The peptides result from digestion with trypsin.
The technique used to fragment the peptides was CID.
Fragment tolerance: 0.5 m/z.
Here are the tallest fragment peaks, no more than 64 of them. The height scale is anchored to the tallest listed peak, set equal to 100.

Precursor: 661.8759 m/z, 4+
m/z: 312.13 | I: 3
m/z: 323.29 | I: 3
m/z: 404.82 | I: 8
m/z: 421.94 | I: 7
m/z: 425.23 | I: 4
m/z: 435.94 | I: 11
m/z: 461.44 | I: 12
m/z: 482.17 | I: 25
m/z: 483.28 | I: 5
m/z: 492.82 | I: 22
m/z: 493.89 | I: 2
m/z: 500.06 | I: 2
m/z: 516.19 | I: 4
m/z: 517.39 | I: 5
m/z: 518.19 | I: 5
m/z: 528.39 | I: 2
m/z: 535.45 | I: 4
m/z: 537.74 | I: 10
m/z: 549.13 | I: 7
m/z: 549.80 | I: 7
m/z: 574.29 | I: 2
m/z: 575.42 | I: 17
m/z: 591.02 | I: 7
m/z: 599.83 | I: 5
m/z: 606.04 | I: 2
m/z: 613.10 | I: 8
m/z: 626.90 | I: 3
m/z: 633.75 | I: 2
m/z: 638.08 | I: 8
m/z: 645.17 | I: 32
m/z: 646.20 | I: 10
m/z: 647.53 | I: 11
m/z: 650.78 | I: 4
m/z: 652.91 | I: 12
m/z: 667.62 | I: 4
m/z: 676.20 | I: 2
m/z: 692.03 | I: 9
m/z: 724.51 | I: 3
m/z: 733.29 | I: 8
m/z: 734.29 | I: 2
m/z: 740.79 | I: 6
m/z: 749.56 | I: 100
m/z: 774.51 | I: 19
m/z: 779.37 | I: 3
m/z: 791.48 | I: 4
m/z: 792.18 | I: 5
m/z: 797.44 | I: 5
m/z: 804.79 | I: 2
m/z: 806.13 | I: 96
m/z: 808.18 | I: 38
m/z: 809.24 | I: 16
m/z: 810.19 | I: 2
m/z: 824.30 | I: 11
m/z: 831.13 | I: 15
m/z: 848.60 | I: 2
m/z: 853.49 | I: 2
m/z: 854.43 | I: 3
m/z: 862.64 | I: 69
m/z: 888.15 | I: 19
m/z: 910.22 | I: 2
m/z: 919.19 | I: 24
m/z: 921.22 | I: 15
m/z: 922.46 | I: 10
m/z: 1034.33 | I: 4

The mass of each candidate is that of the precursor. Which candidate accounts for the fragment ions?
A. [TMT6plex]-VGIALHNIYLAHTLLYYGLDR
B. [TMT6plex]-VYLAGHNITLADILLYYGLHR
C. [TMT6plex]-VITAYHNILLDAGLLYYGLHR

B, namely [TMT6plex]-VYLAGHNITLADILLYYGLHR.

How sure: 0.99
Annotated peaks: y2 = 312.13, y3 = 425.23, b6++ = 435.94, y7++ = 461.44, y4 = 482.17, y4 isotope = 483.28, b7++ = 492.82, y16+++ = 638.08, y5 = 645.17, y5 isotope = 646.20, b4 = 676.20, b11++ = 692.03, b5 = 733.29, b5 isotope = 734.29, b12++ = 749.56, y13++ = 774.51, b13++ = 806.13, y6 = 808.18, y6 isotope = 809.24, b20+++ = 824.30, y14++ = 831.13, b14++ = 862.64, y15++ = 888.15, b15++ = 919.19, y7 = 921.22, y8 = 1034.33